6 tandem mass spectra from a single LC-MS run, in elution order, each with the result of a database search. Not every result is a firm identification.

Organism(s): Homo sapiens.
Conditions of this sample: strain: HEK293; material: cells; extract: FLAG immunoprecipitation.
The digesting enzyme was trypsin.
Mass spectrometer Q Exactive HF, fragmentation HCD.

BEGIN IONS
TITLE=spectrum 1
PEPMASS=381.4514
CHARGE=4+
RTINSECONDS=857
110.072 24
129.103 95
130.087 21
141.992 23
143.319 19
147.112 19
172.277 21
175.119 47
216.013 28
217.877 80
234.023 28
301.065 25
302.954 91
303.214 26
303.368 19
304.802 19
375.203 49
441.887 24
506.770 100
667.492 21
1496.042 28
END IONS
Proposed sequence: no reliable match

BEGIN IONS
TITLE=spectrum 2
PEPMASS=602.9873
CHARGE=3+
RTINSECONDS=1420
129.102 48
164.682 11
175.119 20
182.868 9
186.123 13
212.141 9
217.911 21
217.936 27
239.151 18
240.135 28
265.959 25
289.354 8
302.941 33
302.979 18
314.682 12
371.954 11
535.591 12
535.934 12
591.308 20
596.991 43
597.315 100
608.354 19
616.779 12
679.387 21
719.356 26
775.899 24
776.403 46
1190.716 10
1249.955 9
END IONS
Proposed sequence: QKIEDNSQGKAFASKR
Certainty: fairly confident, 90%
Interpreted peaks: 597.315 (y11++) | 596.991 (prec-H2O+++) | 240.135 (b2-NH3) | 719.356 (y13++) | 775.899 (y14++) | 679.387 (y6) | 175.119 (y1) | 591.308 (b11-H2O++) | 608.354 (y5) | 239.151 (b2-H2O) | 186.123 (internal-GK)

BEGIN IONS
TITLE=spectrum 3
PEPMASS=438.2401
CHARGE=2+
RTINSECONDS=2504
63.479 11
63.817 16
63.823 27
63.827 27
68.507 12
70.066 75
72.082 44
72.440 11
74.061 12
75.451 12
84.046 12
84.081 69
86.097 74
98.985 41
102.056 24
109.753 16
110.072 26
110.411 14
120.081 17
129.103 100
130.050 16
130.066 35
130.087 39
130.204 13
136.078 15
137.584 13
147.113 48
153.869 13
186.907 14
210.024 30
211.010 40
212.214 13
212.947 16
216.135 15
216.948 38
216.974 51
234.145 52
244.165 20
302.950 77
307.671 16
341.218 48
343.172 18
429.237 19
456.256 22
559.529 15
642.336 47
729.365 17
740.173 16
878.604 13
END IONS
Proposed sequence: [Acetyl]-SGRLWSK
Certainty: fairly confident, 85%
Interpreted peaks: 129.103 (y1-H2O) | 86.097 (L/I immonium) | 84.081 (K-NH3 immonium) | 234.145 (y2) | 147.113 (y1) | 642.336 (b5) | 130.087 (y1-NH3) | 102.056 (a1) | 456.256 (b4) | 429.237 (prec-H2O++) | 343.172 (b3) | 729.365 (b6) | 130.050 (b1) | 216.135 (y2-H2O)

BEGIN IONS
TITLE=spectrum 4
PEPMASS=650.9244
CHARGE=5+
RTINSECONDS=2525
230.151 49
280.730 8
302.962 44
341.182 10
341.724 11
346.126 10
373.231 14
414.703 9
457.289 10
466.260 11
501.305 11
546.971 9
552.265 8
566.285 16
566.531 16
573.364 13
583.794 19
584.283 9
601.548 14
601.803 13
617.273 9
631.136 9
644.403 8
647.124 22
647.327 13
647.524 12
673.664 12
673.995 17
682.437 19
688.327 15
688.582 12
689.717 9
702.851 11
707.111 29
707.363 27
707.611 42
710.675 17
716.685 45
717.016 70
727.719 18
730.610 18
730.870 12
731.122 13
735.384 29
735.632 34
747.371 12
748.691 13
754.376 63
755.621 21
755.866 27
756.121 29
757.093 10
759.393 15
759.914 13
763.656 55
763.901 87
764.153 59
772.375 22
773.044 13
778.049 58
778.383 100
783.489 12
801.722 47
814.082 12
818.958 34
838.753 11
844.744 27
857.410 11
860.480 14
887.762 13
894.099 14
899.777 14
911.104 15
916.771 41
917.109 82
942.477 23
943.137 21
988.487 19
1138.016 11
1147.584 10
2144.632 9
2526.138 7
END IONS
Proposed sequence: no reliable match

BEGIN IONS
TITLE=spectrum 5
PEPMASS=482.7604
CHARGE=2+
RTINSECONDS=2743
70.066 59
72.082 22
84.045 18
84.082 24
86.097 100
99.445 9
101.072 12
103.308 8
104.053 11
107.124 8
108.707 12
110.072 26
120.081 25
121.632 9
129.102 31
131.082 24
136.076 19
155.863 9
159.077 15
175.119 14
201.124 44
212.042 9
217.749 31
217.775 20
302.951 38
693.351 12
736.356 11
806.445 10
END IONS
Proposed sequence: TVAHHFPR
Certainty: doubtful, 35%
Interpreted peaks: 70.066 (P immonium) | 201.124 (b2) | 110.072 (H immonium) | 120.081 (F immonium) | 72.082 (V immonium) | 175.119 (y1) | 693.351 (b6)

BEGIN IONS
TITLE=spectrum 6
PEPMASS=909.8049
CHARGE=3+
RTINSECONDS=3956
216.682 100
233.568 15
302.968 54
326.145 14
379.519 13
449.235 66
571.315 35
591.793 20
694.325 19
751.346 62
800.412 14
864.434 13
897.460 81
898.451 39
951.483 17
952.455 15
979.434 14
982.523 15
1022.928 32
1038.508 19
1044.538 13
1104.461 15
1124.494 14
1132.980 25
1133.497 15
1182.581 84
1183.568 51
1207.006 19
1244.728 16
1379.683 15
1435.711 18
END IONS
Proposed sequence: AVQGGGATPVVGAVQGPVPGMPPMTQAPR
Certainty: tentative, 60%
Interpreted peaks: 1182.581 (y11) | 897.460 (y8) | 449.235 (y8++) | 591.793 (y11++) | 1435.711 (y14) | 800.412 (y7)